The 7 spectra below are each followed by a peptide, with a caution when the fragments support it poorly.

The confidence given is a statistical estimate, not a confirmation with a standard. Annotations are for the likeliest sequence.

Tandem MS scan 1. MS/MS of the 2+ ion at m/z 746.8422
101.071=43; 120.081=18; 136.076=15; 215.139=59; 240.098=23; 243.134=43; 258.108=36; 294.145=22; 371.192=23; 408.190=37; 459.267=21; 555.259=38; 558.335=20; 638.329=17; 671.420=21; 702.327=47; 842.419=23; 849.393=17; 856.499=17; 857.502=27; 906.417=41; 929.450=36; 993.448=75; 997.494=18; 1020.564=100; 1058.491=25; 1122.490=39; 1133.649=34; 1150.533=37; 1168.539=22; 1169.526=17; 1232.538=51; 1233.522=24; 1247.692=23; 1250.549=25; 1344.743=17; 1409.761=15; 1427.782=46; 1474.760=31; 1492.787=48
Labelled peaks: 101.071 -> immonium Q | 120.081 -> immonium F | 215.139 -> a2 | 240.098 -> int EQ-H2O | 243.134 -> b2 | 258.108 -> int EQ | 294.145 -> y2 | 371.192 -> b3 | 408.190 -> y3 | 555.259 -> y4 | 638.329 -> y5-CH4SO | 702.327 -> y5 | 842.419 -> y7-CH4SO | 849.393 -> y6 | 906.417 -> y7 | 929.450 -> y8-CH4SO | 993.448 -> y8 | 1058.491 -> y9-CH4SO | 1122.490 -> y9 | 1232.538 -> y10-H2O | 1233.522 -> y10-NH3 | 1250.549 -> y10
Peptide: LEQESGFFFNM[Oxidation]K 99%
Matched intensity: 59%
Observed mass: 1491.670 Da

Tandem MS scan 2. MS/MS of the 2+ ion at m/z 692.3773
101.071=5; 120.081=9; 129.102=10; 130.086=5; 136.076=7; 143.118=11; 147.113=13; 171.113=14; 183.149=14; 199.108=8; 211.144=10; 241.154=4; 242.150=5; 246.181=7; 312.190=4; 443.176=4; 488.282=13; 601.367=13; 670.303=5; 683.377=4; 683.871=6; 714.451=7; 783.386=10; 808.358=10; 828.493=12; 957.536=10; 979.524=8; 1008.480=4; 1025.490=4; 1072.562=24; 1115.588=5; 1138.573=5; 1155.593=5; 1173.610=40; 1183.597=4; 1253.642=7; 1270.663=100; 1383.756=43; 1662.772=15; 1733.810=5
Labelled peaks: 101.071 -> immonium Q | 129.102 -> y1-H2O | 130.086 -> y1-NH3 | 147.113 -> y1 | 171.113 -> int PT-CO | 183.149 -> a2 | 199.108 -> int PT | 211.144 -> b2 | 246.181 -> y2 | 312.190 -> b3 | 443.176 -> int PTDE | 488.282 -> y4 | 601.367 -> y5 | 670.303 -> b6 | 683.377 -> parent-H2O++ | 714.451 -> y6 | 783.386 -> b7 | 828.493 -> y7 | 957.536 -> y8 | 1072.562 -> y9 | 1138.573 -> b10 | 1155.593 -> y10-H2O | 1173.610 -> y10 | 1253.642 -> y11-NH3 | 1270.663 -> y11 | 1383.756 -> parent
Peptide: LPTDENLLNQVK 99%
Matched intensity: 80%
Observed mass: 1382.740 Da

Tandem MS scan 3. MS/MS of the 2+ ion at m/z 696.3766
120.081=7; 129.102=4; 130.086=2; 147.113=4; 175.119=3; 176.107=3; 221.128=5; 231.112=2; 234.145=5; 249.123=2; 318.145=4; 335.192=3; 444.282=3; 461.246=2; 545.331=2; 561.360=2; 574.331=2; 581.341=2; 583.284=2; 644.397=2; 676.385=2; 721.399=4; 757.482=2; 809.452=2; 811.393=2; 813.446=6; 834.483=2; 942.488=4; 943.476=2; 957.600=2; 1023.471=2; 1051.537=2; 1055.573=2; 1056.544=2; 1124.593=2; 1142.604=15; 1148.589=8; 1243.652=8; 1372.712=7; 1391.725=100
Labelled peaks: 129.102 -> y1-H2O | 130.086 -> y1-NH3 | 147.113 -> y1 | 234.145 -> y2 | 444.282 -> y4 | 545.331 -> y5 | 644.397 -> y6 | 757.482 -> y7 | 957.600 -> y9
Peptide: TGM[Oxidation]ESLLVTPISK 90%
Matched intensity: 11%
Observed mass: 1390.739 Da

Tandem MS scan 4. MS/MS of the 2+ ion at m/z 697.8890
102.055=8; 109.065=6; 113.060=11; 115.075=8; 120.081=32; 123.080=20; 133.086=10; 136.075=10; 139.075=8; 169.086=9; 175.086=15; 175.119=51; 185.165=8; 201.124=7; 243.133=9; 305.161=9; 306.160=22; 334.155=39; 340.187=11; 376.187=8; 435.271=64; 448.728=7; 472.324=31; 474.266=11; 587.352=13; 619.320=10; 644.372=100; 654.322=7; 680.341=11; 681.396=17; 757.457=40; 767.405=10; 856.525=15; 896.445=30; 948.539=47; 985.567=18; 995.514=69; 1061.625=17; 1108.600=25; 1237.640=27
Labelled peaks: 120.081 -> immonium F | 136.075 -> immonium Y | 306.160 -> a2 | 334.155 -> b2 | 948.539 -> y8 | 1061.625 -> y9
Peptide: FWLPLLYDSLK 60%
Observed mass: 1393.763 Da

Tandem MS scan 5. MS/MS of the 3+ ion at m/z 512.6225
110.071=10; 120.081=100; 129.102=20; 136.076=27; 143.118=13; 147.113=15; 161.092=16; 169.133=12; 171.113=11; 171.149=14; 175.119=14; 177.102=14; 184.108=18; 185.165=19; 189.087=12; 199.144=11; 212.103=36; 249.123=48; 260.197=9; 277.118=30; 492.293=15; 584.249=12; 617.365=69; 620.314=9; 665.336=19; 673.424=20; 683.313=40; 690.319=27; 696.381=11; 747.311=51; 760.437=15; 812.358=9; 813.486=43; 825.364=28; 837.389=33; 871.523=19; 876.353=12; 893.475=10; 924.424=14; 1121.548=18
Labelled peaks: 110.071 -> immonium H | 129.102 -> y1-H2O | 143.118 -> a2 | 147.113 -> y1 | 171.113 -> b2 | 260.197 -> y2 | 665.336 -> b7 | 673.424 -> y6 | 871.523 -> y8
Peptide: GIGHSVNPTNSLVLK 90%
Matched intensity: 15%
Observed mass: 1534.846 Da

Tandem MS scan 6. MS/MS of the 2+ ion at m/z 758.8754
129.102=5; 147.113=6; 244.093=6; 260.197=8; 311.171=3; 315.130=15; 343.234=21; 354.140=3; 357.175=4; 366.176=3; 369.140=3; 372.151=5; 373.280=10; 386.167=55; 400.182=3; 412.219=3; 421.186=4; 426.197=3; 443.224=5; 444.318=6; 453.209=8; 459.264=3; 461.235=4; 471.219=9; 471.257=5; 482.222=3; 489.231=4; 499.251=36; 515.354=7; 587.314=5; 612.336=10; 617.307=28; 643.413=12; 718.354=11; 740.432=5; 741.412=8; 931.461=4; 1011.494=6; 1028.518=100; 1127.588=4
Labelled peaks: 129.102 -> y1-H2O | 147.113 -> y1 | 311.171 -> int VPN | 372.151 -> b5-H2O | 412.219 -> int PNVT | 421.186 -> y3 | 461.235 -> a6 | 471.219 -> b6-H2O | 489.231 -> b6 | 617.307 -> y5 | 718.354 -> y6 | 931.461 -> y8 | 1011.494 -> y9-NH3 | 1028.518 -> y9 | 1127.588 -> y10
Peptide: ASGSSVPNVTPVNC[Carbamidomethyl]K 99%
Matched intensity: 44%
Observed mass: 1515.736 Da

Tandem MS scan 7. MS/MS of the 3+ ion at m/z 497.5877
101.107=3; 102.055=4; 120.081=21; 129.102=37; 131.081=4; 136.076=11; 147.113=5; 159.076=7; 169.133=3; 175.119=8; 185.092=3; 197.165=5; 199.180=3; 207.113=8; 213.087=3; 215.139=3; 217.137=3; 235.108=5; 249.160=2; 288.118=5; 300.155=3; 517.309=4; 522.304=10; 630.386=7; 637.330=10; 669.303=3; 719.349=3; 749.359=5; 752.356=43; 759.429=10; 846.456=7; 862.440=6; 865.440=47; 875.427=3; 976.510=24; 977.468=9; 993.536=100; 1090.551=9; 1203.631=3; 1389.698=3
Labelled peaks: 101.107 -> immonium K | 102.055 -> immonium E | 129.102 -> y1-H2O | 131.081 -> a2 | 147.113 -> y1 | 159.076 -> b2 | 288.118 -> b3 | 862.440 -> y7 | 977.468 -> y8 | 1090.551 -> y9 | 1203.631 -> y10 | 1389.698 -> y12
Peptide: TGEIIDSAENWKK 90%
Matched intensity: 21%
Observed mass: 1489.741 Da

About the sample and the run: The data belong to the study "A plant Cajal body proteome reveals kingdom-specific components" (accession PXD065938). The biological source of the sample is Nicotiana benthamiana. Proteins were proteolysed with trypsin. Note that fragments of known charge are reported as if singly charged.